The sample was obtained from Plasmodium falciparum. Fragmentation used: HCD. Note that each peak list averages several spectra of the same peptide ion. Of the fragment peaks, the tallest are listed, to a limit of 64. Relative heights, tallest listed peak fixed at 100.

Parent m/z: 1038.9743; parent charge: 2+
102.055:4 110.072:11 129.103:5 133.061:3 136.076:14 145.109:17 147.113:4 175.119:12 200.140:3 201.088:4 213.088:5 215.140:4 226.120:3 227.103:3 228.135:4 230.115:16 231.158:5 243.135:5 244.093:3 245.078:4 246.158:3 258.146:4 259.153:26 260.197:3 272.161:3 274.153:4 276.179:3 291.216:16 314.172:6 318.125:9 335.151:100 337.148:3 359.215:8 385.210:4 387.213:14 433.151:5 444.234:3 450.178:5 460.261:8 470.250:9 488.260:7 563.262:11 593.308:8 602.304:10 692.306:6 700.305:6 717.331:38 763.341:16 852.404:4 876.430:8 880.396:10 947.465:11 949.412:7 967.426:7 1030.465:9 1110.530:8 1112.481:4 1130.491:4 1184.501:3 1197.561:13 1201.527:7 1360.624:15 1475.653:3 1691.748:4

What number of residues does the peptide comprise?
16 residues.

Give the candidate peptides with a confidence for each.
(itraq4)-NQTNDYSYAIAELDC(cam)R
P(correct): 0.99

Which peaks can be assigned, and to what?
175.12: y1+
335.15: y2+
450.18: y3+
563.26: y4+
692.31: y5+
763.34: y6+
876.43: y7+
947.47: y8+
1110.53: y9+
1197.56: y10+
1360.62: y11+
1475.65: y12+
259.15: b1+
387.21: b2+
488.26: b3+
602.30: b4+
717.33: b5+
880.40: b6+
967.43: b7+
1130.49: b8+
1201.53: b9+
318.13: y2-NH3+
433.15: y3-NH3+
470.25: b3-H2O+
700.31: b5-NH3+
949.41: b7-H2O+
1112.48: b8-H2O+
1184.50: b9-NH3+
231.16: a1+
359.22: a2+
460.26: a3+
852.40: a6+
1030.47: precursor-NH3++
201.09: internal AE
215.14: internal EL-CO
230.12: internal QT
243.14: internal EL
314.17: internal IAE
385.21: internal AIAE
102.06: imm. E
136.08: imm. Y
145.11: cleaved tag